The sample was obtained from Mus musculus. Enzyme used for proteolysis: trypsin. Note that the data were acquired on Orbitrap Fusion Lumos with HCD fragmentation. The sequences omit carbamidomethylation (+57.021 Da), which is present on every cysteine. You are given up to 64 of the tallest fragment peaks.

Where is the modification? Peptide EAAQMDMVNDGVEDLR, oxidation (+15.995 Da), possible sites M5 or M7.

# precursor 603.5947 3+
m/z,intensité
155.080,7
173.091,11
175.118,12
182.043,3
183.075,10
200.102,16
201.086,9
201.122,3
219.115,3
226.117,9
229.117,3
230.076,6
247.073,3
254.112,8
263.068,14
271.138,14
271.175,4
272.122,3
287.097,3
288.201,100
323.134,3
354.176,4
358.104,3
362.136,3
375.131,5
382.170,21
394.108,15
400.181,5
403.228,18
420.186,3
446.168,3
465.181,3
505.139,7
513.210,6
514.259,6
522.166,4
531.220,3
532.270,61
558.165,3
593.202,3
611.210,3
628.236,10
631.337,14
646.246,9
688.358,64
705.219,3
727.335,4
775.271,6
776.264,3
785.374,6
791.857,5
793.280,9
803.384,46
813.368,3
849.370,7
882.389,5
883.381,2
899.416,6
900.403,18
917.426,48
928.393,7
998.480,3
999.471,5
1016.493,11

The modification resides on M7; written in full, EAAQMDM[+15.9949]VNDGVEDLR. Ion evidence (b5 at 531.220 and b6 at 646.246) fits M7, not M5.

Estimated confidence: secure
Peak labels:
a2 173.091
y1 175.118
b2-H2O 183.075
int(AQ) 200.102
b2 201.086
int(VE-CO) 201.122
int(VE) 229.117
int(ND) 230.076
int(MD) 247.073
b3-H2O 254.112
int(DM[+15.9949]) 263.068
int(AAQ) 271.138
y2-NH3 271.175
b3 272.122
int(NDG) 287.097
y2 288.201
int(DM[+15.9949]V) 362.136
int(QMD) 375.131
b4-H2O 382.170
int(MDM[+15.9949]) 394.108
b4 400.181
y3 403.228
int(AQMD) 446.168
b5-H2O 513.210
y4-H2O 514.259
int(QMDM[+15.9949]) 522.166
b5 531.220
y4 532.270
b6-H2O 628.236
y5 631.337
b6 646.246
y6 688.358
b7-H2O 775.271
y7-H2O 785.374
b7 793.280
y7 803.384
y8-H2O 899.416
y8-NH3 900.403
y8 917.426
y9-H2O 998.480
y9-NH3 999.471
y9 1016.493